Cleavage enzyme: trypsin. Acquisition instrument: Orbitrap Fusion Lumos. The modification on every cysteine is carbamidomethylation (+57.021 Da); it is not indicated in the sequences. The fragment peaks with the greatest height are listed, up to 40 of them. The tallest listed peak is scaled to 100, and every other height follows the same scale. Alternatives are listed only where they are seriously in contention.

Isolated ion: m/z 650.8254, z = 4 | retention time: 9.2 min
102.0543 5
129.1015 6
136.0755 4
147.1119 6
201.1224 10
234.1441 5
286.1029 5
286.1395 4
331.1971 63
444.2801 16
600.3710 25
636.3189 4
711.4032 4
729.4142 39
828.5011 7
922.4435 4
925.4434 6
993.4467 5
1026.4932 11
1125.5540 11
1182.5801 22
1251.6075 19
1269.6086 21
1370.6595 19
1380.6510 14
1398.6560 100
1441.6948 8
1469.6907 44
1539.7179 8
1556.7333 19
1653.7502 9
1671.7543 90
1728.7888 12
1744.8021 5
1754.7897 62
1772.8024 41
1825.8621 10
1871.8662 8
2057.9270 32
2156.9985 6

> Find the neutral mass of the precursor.
The calculation (m/z − 1.00728) × 4 returns 2599.272 Da.

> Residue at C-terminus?
K (lysine).

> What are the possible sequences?
RREEGPAETVGSEASDTVEGVLPSK
Estimated confidence: high

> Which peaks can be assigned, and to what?
102.0543 -> E immonium | 129.1015 -> y1-H2O+ | 147.1119 -> y1+ | 201.1224 -> internal TV | 234.1441 -> y2+ | 286.1395 -> internal VEG | 331.1971 -> y3+ | 444.2801 -> y4+ | 600.3710 -> y6+ | 711.4032 -> y7-H2O+ | 729.4142 -> y7+ | 925.4434 -> b8+ | 1026.4932 -> b9+ | 1125.5540 -> b10+ | 1182.5801 -> b11+ | 1251.6075 -> b12-H2O+ | 1269.6086 -> b12+ | 1370.6595 -> a13+ | 1380.6510 -> b13-H2O+ | 1398.6560 -> b13+ | 1441.6948 -> a14+ | 1469.6907 -> b14+ | 1556.7333 -> b15+ | 1653.7502 -> b16-H2O+ | 1671.7543 -> b16+ | 1744.8021 -> a17+ | 1754.7897 -> b17-H2O+ | 1772.8024 -> b17+ | 1871.8662 -> b18+ | 2057.9270 -> b20+ | 2156.9985 -> b21+